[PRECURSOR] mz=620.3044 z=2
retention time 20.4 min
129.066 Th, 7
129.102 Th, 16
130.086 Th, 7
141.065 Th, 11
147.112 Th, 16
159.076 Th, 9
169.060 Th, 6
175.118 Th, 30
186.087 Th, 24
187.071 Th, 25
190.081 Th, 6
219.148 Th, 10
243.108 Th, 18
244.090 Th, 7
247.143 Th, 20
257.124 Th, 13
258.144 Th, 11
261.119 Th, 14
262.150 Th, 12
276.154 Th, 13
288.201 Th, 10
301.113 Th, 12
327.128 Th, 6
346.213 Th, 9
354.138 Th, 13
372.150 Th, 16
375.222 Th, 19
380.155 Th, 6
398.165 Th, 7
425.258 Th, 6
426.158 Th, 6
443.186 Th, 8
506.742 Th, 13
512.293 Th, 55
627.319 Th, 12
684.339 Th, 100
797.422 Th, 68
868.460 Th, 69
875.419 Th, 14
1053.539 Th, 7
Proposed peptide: ADGQALGDSHLR
Estimated probability: 0.99
Modifications: none
Chemical formula: C50H82N18O19
Precursor mass error: -4.9 ppm
Matched intensity: 68%
Backbone bonds with an ion: 10 of 11
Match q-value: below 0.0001
Residues whose order the peaks leave open: A1-D2
Labelled peaks: {"159.076": "a2", "169.060": "b2-H2O", "175.118": "y1", "186.087": "internal GQ", "187.071": "b2", "244.090": "b3", "257.124": "internal GQA", "288.201": "y2", "301.113": "internal DGQ", "354.138": "b4-H2O", "372.150": "b4", "425.258": "y3", "426.158": "b5-NH3", "443.186": "b5", "512.293": "y4", "627.319": "y5", "684.339": "y6", "797.422": "y7", "868.460": "y8", "1053.539": "y10"}

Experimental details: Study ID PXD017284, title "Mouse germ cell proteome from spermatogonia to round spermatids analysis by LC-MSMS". The specimen is from Mus musculus. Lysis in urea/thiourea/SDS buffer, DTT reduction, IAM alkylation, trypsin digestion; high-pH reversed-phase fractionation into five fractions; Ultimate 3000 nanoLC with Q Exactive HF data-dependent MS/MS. Recorded for this sample: material: male germ cells; fraction: fraction 1. The peptides result from digestion with trypsin. The spectra come from Q Exactive HF, and fragmentation was by HCD.